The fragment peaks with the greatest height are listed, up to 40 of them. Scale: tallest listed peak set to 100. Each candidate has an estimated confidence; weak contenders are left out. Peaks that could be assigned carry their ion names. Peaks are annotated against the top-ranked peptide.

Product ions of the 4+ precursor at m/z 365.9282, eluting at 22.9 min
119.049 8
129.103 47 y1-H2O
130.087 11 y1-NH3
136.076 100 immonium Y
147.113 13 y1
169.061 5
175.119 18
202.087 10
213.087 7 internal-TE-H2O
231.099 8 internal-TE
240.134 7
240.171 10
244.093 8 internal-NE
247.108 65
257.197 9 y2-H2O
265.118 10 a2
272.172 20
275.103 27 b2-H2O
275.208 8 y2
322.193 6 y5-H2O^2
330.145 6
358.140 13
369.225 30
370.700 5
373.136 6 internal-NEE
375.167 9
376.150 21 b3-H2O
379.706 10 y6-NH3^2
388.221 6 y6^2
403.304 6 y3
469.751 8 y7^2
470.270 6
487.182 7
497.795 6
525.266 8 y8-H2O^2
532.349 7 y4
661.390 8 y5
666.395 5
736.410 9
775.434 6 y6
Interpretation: EYTEYNEEKKK (confidence 99%)
Modified residues: none | Chemical formula: C64H97N15O24 | Monoisotopic mass: 1459.6831 Da | Precursor error: +0.4 ppm | Bonds covered: 7 of 10 | Protein match: STAM-binding protein (STAMBP, O95630) | Protein positions: 117-127 | Taxon: Homo sapiens | Neutral mass: 1459.684 Da | Order not fixed by the main ion series: E1-E4

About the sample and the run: The sample was taken from Homo sapiens. Enzyme: trypsin. Method used for fragmentation: HCD.